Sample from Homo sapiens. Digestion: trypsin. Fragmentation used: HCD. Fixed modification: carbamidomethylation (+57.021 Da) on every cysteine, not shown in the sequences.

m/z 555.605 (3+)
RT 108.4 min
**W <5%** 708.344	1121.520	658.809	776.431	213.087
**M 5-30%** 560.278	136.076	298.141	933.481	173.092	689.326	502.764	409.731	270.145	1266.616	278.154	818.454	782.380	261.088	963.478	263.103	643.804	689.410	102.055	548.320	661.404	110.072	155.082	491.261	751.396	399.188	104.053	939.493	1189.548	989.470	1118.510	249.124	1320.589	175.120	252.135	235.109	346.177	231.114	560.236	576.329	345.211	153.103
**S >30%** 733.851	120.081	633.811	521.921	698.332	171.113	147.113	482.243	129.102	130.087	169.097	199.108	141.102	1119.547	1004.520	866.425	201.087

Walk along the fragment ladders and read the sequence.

Converting the precursor at m/z 555.605 (3+) to neutral mass gives 1663.793 Da.

y series from the C-terminal end, starting value H2O + H+ (19.018):
y1 147.113: +128.095 = K
y2 278.154: +131.041 = M
y ion 576.329: +298.175 = an unresolved gap
y ion 689.410: +113.081 = L/I
y ion 818.454: +129.044 = E
y ion 933.481: +115.027 = D
y ion 1004.520: +71.039 = A
y ion 1119.547: +115.027 = D
y ion 1266.616: +147.069 = F
Mass difference, last y ion to MH+: 398.18 = an unresolved gap

Take a proton (1.007) as the start and read the b series from the N-terminus:
b2 199.108: +198.101 = tentatively P + T, order unknown
b3 270.145: +71.037 = A
b4 399.188: +129.043 = a mass that would fit E

Combined: [198.101 Da]A[129.043 Da]FDADEL[298.175 Da]MK. These steps give only the mass of each gap. Each L may be isoleucine.

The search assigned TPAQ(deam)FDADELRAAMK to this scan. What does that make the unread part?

The gap of 198.101 is TP, calculated 198.100.
The gap of 129.043 is Q(deam), calculated 129.043.
The gap of 298.175 is RAA, calculated 298.175.
The peptide's calculated mass is 1663.788 Da.

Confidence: 99%
Peak assignments:
* 102.055 = imm(E)
* 104.053 = imm(M)
* 120.081 = imm(F)
* 129.102 = y1-H2O
* 130.087 = y1-NH3
* 141.102 = int PA-CO
* 147.113 = y1
* 169.097 = int PA
* 171.113 = a2
* 173.092 = int AQ(deam)-CO
* 199.108 = b2
* 201.087 = int AQ(deam)
* 235.109 = int FD-CO
* 252.135 = b3-H2O
* 263.103 = int FD
* 270.145 = b3
* 278.154 = y2
* 298.141 = int PAQ(deam)
* 345.211 = y6^2
* 399.188 = b4
* 409.731 = y7^2
* 502.764 = y9^2
* 521.921 = y14^3
* 560.236 = int PAQ(deam)FD
* 560.278 = y10^2
* 576.329 = y5
* 633.811 = y11^2
* 658.809 = b12^2
* 689.326 = y12-H2O^2
* 689.410 = y6
* 698.332 = y12^2
* 733.851 = y13^2
* 782.380 = y14^2
* 818.454 = y7
* 933.481 = y8
* 1004.520 = y9
* 1119.547 = y10
* 1266.616 = y11